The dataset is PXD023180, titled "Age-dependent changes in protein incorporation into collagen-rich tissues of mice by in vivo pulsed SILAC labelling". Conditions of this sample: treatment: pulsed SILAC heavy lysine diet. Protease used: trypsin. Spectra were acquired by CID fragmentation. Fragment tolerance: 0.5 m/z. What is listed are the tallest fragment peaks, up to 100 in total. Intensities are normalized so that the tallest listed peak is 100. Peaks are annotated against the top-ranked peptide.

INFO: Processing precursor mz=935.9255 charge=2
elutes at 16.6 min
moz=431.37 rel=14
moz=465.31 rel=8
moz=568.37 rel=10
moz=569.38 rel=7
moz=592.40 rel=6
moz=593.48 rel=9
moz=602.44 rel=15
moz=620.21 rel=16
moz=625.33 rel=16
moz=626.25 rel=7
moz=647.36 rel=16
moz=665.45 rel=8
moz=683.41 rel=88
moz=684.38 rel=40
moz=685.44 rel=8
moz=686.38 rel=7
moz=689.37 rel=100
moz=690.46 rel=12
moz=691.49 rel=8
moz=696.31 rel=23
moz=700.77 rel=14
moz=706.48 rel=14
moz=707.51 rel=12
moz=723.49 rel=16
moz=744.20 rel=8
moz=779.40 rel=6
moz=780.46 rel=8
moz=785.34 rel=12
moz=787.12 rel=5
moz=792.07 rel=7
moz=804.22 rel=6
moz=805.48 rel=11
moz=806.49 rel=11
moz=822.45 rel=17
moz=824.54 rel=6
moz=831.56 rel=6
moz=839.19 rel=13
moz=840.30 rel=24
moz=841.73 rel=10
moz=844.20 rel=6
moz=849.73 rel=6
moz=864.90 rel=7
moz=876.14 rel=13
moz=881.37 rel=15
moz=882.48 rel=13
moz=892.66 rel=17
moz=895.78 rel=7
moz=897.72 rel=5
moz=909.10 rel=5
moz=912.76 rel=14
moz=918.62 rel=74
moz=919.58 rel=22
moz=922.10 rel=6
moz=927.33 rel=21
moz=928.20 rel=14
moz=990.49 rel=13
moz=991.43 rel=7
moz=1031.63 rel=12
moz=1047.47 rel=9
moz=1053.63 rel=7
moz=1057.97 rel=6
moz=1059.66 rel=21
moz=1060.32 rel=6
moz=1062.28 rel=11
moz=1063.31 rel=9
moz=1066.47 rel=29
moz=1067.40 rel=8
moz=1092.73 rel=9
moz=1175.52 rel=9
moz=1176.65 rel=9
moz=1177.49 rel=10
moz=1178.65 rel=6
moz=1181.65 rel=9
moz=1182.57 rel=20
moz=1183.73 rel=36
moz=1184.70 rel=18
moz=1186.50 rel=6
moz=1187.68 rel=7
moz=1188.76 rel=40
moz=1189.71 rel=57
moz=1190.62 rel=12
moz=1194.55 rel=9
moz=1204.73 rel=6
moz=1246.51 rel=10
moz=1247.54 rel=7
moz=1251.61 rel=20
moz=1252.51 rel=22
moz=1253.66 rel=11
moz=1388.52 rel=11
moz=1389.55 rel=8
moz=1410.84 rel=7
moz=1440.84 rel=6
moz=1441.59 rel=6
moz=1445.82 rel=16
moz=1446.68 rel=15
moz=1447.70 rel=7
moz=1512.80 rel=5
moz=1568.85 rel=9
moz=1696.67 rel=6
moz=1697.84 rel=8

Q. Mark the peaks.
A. 1066.47: y(10)+; 696.31: y(6)+; 1251.61: y(12)+; 892.66: y(18)++; 620.21: b(7)+; 723.49: y(14)++; 625.33: y(5)+; 881.37: y(8)+; 990.49: b(11)+; 1388.52: y(13)+; 1246.51: b(14)+; 568.37: y(4)+; 1177.49: y(11)-NH3+; 1194.55: y(11)+; 1047.47: b(12)+; 1175.52: b(13)+; 1389.55: y(13)+ M+1; 1697.84: b(18)+ M+1; 1067.40: y(10)+ M+1; 1247.54: b(14)+ M+1; 792.07: y(15)++; 1178.65: y(11)-NH3+ M+1; 1696.67: b(18)+

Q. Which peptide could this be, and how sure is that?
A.
  SGSGHGHGQGQGQAGHQQR - near certain, 99%

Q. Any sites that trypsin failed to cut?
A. None present.

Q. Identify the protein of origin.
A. Filaggrin-2 (Flg2, Q2VIS4), residues 1140 to 1158.

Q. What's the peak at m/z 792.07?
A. m/z 792.07 = y(15)++; the last 15 residues (HGHGQGQGQAGHQQR), charge 2+.